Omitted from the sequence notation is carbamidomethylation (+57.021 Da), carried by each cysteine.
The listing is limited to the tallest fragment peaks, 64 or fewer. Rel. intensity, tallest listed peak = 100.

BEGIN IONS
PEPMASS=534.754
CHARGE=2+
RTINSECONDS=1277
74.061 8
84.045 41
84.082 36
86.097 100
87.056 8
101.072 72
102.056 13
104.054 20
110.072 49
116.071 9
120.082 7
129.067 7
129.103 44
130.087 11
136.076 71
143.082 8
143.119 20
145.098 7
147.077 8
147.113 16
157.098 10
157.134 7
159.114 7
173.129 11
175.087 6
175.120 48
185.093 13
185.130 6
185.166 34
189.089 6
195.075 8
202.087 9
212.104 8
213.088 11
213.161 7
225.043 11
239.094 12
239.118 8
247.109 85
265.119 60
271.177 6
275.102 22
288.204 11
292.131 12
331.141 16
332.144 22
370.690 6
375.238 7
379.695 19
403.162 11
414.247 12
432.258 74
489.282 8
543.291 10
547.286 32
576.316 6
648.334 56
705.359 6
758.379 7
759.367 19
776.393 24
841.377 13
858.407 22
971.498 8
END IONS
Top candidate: EYQTDGSIR, 99%
PTMs: none
Formula: C44H69N13O18
Calculated mass: 1067.4884 Da
Share of listed intensity explained: 54%
Cleavages seen: 7 of 8
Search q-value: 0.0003
Taxon: Kuenenia stuttgartiensis
Order not fixed by the main ion series: E1-Y2
Fragment annotation: imm. T = 74.061, imm. E-H2O = 84.045, imm. L/I = 86.097, imm. Q = 101.072, a1 = 102.056, imm. Y = 136.076, y1 = 175.120, a2 = 265.119, y2-NH3 = 271.177, b2-H2O = 275.102, y2 = 288.204, int(YQ) = 292.131, y3 = 375.238, y7-H2O++ = 379.695, b3-H2O = 403.162, y4-H2O = 414.247, y4 = 432.258, y5 = 547.286, y6 = 648.334, y7-H2O = 758.379, y7-NH3 = 759.367, y7 = 776.393

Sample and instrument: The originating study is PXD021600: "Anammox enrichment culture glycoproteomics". Species listed for the study: Candidatus Kuenenia stuttgartensis and Candidatus Brocadia sapporoensis. Recorded for this sample: material: enrichment culture biomass. Cleaved with trypsin. Precursors were fragmented using HCD; instrument: Q Exactive.